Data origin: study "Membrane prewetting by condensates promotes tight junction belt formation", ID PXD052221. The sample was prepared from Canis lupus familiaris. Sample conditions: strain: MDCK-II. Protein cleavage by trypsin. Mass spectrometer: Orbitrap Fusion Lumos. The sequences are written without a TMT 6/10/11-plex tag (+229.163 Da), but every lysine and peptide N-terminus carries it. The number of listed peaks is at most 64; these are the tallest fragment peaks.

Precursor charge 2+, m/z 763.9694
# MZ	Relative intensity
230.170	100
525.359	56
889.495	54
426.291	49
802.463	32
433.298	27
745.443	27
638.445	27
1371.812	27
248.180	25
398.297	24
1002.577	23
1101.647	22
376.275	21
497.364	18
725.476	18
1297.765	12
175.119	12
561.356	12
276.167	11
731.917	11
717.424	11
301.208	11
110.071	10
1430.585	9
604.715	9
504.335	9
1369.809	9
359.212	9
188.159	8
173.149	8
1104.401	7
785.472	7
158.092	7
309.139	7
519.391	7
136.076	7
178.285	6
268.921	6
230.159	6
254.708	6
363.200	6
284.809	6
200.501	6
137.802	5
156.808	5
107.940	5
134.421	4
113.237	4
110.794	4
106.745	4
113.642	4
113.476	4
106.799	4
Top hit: PVVLSGPSGAGK
Certainty: near certain
Chemical formula: C63[13C]8H121N15[15N]2O19 | Monoisotopic mass: 1525.9234 Da | Precursor error: +0.6 ppm | Backbone bonds with an ion: 9 of 11 | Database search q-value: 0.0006 | Protein match: Guanylate kinase (GUK1, A0A8C0QHW0) | Location: 27-38 | Measured neutral mass: 1525.924 Da | Order not fixed by the main ion series: P1-V2, P7-S8
Fragment ions: tag ion = 230.170, y_1 = 376.275, a_2 = 398.297, b_2 = 426.291, y_2 = 433.298, a_3 = 497.364, y_3 = 504.335, b_3 = 525.359, y_4 = 561.356, b_4 = 638.445, b_5 = 725.476, y_6 = 745.443, y_7 = 802.463, y_8 = 889.495, y_9 = 1002.577, y_10 = 1101.647